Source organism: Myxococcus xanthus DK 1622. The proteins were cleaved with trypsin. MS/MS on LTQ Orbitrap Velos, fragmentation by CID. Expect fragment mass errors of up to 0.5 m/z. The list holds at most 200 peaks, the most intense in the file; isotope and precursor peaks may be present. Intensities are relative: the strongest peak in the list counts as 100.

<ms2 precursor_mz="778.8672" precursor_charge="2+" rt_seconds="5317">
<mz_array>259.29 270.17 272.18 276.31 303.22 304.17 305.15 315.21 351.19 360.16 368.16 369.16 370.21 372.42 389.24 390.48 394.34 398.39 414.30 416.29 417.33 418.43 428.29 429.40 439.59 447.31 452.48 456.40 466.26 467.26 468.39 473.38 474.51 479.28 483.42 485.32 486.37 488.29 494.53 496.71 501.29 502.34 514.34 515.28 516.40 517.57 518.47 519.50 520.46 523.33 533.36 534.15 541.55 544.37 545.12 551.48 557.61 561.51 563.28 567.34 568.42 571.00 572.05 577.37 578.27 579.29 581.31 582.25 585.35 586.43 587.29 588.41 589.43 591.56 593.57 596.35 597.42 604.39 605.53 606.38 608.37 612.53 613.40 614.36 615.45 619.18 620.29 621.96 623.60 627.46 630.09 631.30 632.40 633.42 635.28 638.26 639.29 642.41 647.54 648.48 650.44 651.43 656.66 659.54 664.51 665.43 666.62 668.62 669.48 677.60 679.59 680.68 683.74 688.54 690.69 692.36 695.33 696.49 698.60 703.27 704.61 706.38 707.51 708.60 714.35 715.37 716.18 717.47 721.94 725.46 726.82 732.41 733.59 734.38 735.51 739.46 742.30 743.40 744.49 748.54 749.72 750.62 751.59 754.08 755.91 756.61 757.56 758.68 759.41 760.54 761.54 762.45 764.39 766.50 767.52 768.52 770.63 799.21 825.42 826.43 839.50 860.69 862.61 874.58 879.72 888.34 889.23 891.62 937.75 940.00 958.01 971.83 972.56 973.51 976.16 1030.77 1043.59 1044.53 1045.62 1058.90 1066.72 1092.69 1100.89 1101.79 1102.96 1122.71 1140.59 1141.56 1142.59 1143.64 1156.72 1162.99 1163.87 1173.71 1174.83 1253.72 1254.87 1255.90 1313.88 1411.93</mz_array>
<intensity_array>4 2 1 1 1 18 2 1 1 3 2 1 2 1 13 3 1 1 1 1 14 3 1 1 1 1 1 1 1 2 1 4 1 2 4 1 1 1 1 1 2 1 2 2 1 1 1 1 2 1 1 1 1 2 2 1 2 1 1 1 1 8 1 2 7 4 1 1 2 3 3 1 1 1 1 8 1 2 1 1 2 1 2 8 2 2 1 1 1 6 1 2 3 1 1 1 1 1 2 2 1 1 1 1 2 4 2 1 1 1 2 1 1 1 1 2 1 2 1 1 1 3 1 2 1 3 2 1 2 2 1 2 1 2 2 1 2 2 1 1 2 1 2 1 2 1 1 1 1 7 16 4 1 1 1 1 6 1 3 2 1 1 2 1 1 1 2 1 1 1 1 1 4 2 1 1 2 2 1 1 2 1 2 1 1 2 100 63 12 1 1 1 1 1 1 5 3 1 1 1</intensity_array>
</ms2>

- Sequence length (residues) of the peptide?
  Residue count: 14.

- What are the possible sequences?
  FGVIPAFEDDDGFK
Probability correct: 99%

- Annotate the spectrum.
  1140.59 y10, 1141.56 y10+i, 304.17 b3, 417.33 b4, 389.24 a4, 571.00 y10(2+), 627.46 y11(2+), 1253.72 y11, 972.56 y8, 825.42 y7, 418.43 b4+i, 1254.87 y11+i, 732.41 b7, 973.51 y8+i, 826.43 y7+i, 733.59 b7+i

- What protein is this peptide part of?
  glutathione transferase (MXAN_1427, Q1DCD9), residues 49 to 62.

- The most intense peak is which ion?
  m/z 1140.59 is assigned as y10, that is, the last 10 residues (PAFEDDDGFK), charge 1+.